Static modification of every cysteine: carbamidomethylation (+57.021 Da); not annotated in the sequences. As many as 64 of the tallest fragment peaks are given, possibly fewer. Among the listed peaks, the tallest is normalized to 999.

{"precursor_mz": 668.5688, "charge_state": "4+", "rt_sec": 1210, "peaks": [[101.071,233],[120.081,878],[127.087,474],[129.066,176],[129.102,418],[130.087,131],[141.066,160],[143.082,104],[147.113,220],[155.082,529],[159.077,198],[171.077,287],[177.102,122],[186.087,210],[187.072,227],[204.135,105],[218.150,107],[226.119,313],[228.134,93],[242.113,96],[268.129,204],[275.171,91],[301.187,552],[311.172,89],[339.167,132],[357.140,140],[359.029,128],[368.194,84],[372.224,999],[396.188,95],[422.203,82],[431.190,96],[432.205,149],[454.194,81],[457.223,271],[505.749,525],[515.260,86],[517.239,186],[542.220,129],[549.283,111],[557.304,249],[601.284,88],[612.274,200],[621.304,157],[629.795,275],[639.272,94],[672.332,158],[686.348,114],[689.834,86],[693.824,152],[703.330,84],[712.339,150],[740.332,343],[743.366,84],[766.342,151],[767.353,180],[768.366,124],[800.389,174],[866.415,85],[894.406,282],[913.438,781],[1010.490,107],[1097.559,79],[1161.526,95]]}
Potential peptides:
1. GAPGDRGEPGPP(+15.99)GPAGFAGPP(+15.99)GADGQPGAK (moderate)
Measured neutral mass: 2670.246 Da
Assignments:
372.22 y4
120.08 imm F
913.44 y10
155.08 internal PG
505.75 y11++
127.09 internal PG-CO
129.10 y1-H2O
740.33 b8
226.12 b3
171.08 internal P(+15.99)G
894.41 b10
629.80 b14++
457.22 y10++
557.30 y6
101.07 a2
187.07 internal GE
147.11 y1
186.09 internal GQ
268.13 internal GPP(+15.99)
612.27 internal PGDRGE
159.08 internal GE-CO
767.35 b17++
129.07 b2
800.39 y9
672.33 y7
693.82 b16++
712.34 a8
357.14 internal P(+15.99)GAD
339.17 internal P(+15.99)GPA
130.09 y1-NH3
542.22 internal P(+15.99)GADGQ
1010.49 y11
218.15 y2
143.08 internal P(+15.99)G-CO
242.11 internal P(+15.99)GA
396.19 internal P(+15.99)GPAG
1161.53 b13
275.17 y3
866.42 a10
743.37 y8
422.20 internal PGPP(+15.99)G
454.19 internal PP(+15.99)GAD

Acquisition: Source species: Homo sapiens. Sample details: material: Achilles tendon; extract: fascicle (laser capture). Peptides were generated by digestion with trypsin. The mass spectrometer was Q Exactive.